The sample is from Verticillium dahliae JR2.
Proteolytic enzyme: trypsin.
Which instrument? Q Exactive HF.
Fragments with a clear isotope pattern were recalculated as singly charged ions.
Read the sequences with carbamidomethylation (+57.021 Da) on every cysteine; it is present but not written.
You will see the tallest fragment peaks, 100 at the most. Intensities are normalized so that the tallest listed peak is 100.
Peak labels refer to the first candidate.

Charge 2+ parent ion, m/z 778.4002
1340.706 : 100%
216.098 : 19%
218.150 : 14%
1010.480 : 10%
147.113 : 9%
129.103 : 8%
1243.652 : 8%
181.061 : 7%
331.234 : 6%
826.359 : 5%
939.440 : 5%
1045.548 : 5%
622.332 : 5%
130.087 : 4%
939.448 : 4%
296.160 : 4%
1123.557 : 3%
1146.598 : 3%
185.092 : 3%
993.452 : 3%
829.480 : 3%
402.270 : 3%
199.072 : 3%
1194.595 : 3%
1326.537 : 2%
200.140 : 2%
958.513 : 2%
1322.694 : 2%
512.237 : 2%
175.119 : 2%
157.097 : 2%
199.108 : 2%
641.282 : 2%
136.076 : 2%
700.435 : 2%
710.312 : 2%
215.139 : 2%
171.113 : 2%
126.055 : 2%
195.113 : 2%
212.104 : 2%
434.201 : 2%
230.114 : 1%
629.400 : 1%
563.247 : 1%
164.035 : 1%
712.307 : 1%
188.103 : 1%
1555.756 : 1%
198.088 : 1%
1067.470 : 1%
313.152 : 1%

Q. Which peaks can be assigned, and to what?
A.
ion	m/z
y1 +K	147.113
y2 +A	218.150
y3 +L	331.234
y4 +A	402.270
y6 +NL	629.400
y7 +A	700.435
y8 +E	829.480
y9 +E	958.513
y10 +S	1045.548
y11 +T	1146.598
y12 +P	1243.652
y12(2+)	622.332
y13 +P	1340.706
b2 +SQ	216.098
b3 +P	313.152
y1-18	129.103
y1-17	130.087
y2-18	200.140
y13-18	1322.694
b2-18	198.088
b2-17	199.072
a2	188.103
int. PT-28	171.113
int. PP	195.113
int. PT	199.108
int. PPT	296.160
int. PPTSE	512.237
int. PPTSEE	641.282

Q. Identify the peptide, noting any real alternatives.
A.
1. SQPPTSEEANLALAK (0.99)

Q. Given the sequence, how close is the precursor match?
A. Using the theoretical m/z of 778.4018, one obtains an error of -2.0 ppm.

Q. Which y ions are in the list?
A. y1, y2, y3, y4, y6, y7, y8, y9, y10, y11, y12 and y13.